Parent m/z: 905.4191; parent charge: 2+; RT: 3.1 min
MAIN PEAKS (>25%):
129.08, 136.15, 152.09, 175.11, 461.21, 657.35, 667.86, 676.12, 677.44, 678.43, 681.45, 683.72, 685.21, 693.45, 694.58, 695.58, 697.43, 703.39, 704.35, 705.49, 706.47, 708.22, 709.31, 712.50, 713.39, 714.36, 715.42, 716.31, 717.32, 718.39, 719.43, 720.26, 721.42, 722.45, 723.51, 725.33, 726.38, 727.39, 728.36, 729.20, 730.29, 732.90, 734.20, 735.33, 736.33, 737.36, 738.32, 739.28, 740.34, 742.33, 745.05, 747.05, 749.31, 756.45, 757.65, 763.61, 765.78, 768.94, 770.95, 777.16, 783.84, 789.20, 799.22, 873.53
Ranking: {"SSAQAKM[+15.9949]EKDAADNEAK": "probable"}
Modified residues: oxidation on M7 | Elemental formula: C71H120N22O31S | Calculated mass: 1808.8211 Da | Explained intensity: 4% | Taxon: Escherichia coli | Neutral mass: 1808.824 Da | Order taken from the database: A3-M7, E8-D13, N14-K17
What each peak is: 175.11 (b2+), 461.21 (y4+), 720.26 (b7+)

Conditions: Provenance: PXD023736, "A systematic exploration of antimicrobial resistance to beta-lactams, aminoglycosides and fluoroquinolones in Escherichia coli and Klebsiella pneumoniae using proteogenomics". Sample organism: Escherichia coli. Experimental condition: material: cell pellet; medium: Mueller-Hinton II broth; time: overnight culture. The protease here was trypsin. Run on Orbitrap Fusion Lumos, fragmented with HCD. Fragment masses are of low resolution, good to about 0.5 m/z.